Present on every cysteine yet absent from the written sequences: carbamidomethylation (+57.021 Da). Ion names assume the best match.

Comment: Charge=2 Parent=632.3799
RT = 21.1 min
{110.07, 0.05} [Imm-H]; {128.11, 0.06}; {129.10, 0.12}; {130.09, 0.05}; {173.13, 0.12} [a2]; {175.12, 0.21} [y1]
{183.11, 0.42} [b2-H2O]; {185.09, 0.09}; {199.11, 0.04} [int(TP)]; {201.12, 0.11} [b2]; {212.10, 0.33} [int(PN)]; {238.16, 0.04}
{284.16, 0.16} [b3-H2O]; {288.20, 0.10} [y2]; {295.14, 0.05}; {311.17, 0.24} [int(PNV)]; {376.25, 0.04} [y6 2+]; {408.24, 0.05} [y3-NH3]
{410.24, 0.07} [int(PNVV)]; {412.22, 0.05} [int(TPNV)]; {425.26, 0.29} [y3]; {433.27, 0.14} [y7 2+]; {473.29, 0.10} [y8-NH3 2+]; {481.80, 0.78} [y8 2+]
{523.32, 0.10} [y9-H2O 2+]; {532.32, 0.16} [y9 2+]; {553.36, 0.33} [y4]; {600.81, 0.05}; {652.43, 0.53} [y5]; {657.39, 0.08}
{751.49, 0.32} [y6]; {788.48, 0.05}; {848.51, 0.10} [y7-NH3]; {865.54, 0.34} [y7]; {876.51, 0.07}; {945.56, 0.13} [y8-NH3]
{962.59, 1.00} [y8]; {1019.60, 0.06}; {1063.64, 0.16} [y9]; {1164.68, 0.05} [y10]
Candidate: VTTPNVVKHIR (near certain)
Modifications: none | Formula: C56H98N18O15 | Precursor mass error: -0.5 ppm | Matched intensity: 90%

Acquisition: Experimental condition: run type: standard. The method of fragmentation was HCD. The peptides are synthetic standards.